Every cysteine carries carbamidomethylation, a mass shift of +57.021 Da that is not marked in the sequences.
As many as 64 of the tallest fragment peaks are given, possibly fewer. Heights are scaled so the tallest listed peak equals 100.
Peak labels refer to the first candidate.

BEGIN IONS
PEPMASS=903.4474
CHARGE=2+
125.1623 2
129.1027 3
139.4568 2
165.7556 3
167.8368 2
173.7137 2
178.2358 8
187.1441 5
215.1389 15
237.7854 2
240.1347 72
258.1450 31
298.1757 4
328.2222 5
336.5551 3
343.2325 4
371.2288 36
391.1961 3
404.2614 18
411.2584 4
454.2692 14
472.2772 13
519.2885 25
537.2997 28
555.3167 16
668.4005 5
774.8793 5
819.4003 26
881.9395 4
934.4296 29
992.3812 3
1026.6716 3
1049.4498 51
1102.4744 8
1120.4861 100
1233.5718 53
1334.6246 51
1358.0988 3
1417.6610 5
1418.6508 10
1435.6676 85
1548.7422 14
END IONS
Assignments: y1-H2O = 129.1027; internal LT-CO = 187.1441; internal LT = 215.1389; b2-H2O = 240.1347; b2 = 258.1450; internal LLT = 328.2222; a3 = 343.2325; b3 = 371.2288; y3 = 404.2614; b4-H2O = 454.2692; b4 = 472.2772; y4 = 519.2885; b5-H2O = 555.3167; b6-H2O = 668.4005; y14^2 = 774.8793; y7 = 819.4003; y8 = 934.4296; y9 = 1049.4498; y10-H2O = 1102.4744; y10 = 1120.4861; y11 = 1233.5718; y12 = 1334.6246; y13-H2O = 1417.6610; y13-NH3 = 1418.6508; y13 = 1435.6676; y14 = 1548.7422
Matches:
- (+43.01)-TLLTTLADDNADDRTK (90%)
Chemical formula: C73H124N22O31 | Monoisotopic mass: 1804.8803 Da | Mass error: -0.0 ppm | Explained intensity: 90% | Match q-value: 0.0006 | Stretches of unproven order: T1-L2, N10-D12, R14-K16

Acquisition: Species in the dataset: Spodoptera frugiperda and Trichoplusia ni. The proteins were cleaved with trypsin. Fragment peaks have been charge-reduced to 1+ wherever their charge could be determined.